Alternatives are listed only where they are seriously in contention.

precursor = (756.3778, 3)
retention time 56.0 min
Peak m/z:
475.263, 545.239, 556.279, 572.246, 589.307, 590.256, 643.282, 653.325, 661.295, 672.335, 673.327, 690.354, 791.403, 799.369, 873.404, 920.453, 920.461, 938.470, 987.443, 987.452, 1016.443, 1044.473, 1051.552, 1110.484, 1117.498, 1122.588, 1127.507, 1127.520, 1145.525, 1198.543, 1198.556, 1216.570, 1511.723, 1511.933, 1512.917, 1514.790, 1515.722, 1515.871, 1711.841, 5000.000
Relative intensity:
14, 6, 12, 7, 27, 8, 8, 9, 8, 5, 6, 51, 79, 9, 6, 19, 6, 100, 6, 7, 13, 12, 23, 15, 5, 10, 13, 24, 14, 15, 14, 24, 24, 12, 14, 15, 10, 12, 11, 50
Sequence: VINDNPYGNGTAIFTTNGATAR, 99%
Modifications: none
Elemental formula: C97H151N29O34
Error: +6.1 ppm
Explained intensity: 63%
Bonds covered: 12 of 21
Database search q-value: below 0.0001
Precursor neutral mass: 2266.112 Da
Stretches of unproven order: V1-N5, Y7-G8, G18-R22
Identified fragments: 475.26 [y5+], 556.28 [b5+], 589.31 [y6+], 590.26 [int(PYGNGT)], 653.33 [b6+], 673.33 [y7-NH3+], 690.35 [y7+], 791.40 [y8+], 799.37 [b7-NH3+], 873.40 [b8+], 920.46 [y9-H2O+], 938.47 [y9+], 987.45 [b9+], 1044.47 [b10+], 1051.55 [y10+], 1122.59 [y11+], 1127.51 [b11-H2O+], 1145.53 [b11+], 1198.54 [b12-H2O+], 1216.57 [b12+], 1711.84 [y17+]

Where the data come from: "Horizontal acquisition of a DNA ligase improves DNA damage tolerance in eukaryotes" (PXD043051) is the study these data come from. The sample was obtained from Adineta vaga. Sample details: material: whole animal soluble protein extract. The proteins were cleaved with trypsin. Tandem mass spectra were obtained on timsTOF Pro.